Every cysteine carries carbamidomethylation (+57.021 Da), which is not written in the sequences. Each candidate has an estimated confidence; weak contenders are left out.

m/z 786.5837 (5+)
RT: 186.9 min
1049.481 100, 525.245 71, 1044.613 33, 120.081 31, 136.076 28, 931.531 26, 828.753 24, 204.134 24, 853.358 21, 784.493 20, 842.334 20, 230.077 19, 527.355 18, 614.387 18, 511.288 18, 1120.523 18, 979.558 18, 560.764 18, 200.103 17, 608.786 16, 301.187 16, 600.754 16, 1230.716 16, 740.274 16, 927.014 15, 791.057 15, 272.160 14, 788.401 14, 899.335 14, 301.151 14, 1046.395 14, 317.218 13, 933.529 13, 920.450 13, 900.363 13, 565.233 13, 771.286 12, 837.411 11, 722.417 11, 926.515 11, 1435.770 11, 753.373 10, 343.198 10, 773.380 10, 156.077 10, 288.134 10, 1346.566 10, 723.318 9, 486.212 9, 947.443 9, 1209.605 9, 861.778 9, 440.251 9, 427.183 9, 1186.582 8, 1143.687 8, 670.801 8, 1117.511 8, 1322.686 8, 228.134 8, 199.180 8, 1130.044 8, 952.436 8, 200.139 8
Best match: NDPPM(ox)EAAGFTAQVIILNHPGQISAGYAPVLDCHTAH 0.90
Modified residues: oxidation on M5
Elemental formula: C172H262N48O54S2
Calculated mass: 3927.8672 Da
Mass error: +3.8 ppm
Share of listed intensity explained: 50%
Bond coverage: 15 of 36
Protein: Elongation factor 1-alpha 1 (EEF1A1, P68104)
Annotated peaks: 120.081 imm. F, 136.076 imm. Y, 156.077 y1, 200.103 int AQ, 200.139 int QV-28, 228.134 int QV, 230.077 b2, 272.160 int ISA, 301.151 int TAQ, 427.183 y7^2, 525.245 y9^2, 560.764 y10^2, 670.801 y12^2, 740.274 y6, 753.373 y21^3, 771.286 b7, 791.057 y22^3, 828.753 y23^3, 842.334 b8, 853.358 y7, 861.778 y24^3, 947.443 y18^2, 952.436 y8, 1049.481 y9, 1120.523 y10, 1346.566 b13

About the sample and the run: The sample derives from Homo sapiens. Conditions of this sample: material: prostate tissue, FFPE radical prostatectomy; extract: whole cell protein extract, FASP digest; method: super-SILAC spike-in, SAX fractionation, Q Exactive. Fragmentation mode: HCD.